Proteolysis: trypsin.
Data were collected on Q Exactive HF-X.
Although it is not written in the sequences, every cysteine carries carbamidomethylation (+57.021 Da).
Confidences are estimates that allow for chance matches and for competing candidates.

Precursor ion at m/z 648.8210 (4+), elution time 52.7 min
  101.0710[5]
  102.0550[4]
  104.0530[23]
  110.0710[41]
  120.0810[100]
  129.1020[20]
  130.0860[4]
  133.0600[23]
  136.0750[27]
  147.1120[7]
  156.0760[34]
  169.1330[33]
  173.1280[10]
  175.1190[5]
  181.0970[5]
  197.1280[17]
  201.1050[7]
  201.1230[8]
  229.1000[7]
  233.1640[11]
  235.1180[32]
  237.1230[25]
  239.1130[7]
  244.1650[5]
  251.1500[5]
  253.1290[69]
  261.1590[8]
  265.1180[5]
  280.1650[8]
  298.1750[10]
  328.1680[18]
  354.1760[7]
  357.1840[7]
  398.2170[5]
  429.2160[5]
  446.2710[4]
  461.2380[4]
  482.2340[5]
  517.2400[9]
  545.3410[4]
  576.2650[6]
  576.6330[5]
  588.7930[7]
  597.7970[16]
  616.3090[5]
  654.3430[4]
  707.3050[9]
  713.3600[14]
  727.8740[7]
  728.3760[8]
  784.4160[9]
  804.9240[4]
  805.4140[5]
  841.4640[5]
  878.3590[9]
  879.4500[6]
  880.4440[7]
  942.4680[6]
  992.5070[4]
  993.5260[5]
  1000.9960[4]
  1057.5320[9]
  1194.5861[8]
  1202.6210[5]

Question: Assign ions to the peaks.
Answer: 120.0810 = imm. F | 253.1290 = y2 | 110.0710 = imm. H | 156.0760 = y1 | 169.1330 = internal-PV-CO | 235.1180 = y2-H2O | 136.0750 = imm. Y | 237.1230 = internal-TY-CO | 104.0530 = imm. M | 328.1680 = b3 | 197.1280 = internal-PV | 597.7970 = y10²⁺ | 713.3600 = y6 | 233.1640 = internal-FL-CO | 173.1280 = internal-VT-CO | 298.1750 = internal-PVT | 1057.5320 = y9 | 784.4160 = y13²⁺ | 707.3050 = b6 | 517.2400 = y4 | 1194.5861 = y10 | 201.1230 = internal-VT | 728.3760 = y12²⁺+i | 280.1650 = internal-PVT-H2O | 261.1590 = internal-FL | 239.1130 = internal-HT | 201.1050 = a2 | 727.8740 = y12²⁺ | 357.1840 = y6²⁺ | 229.1000 = b2 | 354.1760 = y3 | 588.7930 = y10-H2O²⁺ | 576.2650 = internal-PVTYD | 265.1180 = internal-TY | 482.2340 = internal-HTDK | 251.1500 = internal-IH | 429.2160 = b4 | 616.3090 = y5 | 398.2170 = internal-FIH | 654.3430 = y11²⁺ | 1000.9960 = y17²⁺ | 461.2380 = internal-PVTY

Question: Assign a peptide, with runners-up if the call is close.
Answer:
- MPVTYDNGFLFIHTDKPVYTPH | 99%

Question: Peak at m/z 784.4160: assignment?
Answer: mz=784.4160; ion=y13²⁺; description=the last 13 residues (LFIHTDKPVYTPH), charge 2+

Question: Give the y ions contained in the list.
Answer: y1, y2, y3, y4, y5, y6, y9, y10, y11, y12, y13 and y17.

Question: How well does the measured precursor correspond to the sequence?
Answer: The expected m/z is 648.8202, making the error +1.2 ppm.

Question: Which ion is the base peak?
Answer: m/z 120.0810 represents imm. F, namely the immonium ion of phenylalanine.